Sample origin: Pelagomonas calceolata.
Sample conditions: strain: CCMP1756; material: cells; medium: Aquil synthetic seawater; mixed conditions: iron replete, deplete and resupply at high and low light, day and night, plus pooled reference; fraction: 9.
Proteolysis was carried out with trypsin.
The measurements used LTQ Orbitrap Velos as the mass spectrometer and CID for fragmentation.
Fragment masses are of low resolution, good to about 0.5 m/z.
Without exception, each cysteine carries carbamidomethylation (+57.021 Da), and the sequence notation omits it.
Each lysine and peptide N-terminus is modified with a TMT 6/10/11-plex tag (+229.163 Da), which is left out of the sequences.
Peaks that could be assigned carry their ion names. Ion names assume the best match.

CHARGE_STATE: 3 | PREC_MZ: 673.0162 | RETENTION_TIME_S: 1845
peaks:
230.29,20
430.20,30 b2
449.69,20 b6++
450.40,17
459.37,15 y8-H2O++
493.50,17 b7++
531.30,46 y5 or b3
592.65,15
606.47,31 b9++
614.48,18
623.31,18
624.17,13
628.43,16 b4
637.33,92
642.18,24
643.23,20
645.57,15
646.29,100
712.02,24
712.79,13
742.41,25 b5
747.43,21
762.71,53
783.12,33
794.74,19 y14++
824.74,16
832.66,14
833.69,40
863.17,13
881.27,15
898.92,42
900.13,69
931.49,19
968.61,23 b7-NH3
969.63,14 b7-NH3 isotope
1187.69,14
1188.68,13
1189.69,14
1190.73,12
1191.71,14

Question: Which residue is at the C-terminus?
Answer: R = arginine.

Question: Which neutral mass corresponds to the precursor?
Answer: It is 2016.027 Da, since (m/z − 1.00728) × 3 gives that value.

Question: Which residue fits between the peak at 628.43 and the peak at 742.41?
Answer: Difference 113.98, in line with asparagine (N) (residue mass 114.04).

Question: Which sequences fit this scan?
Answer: {"AETPNRSPEQM(+15.99)AATLR": "confident"}

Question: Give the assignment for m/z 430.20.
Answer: Identity of m/z 430.20: b2 - the first 2 residues (AE), charge 1+.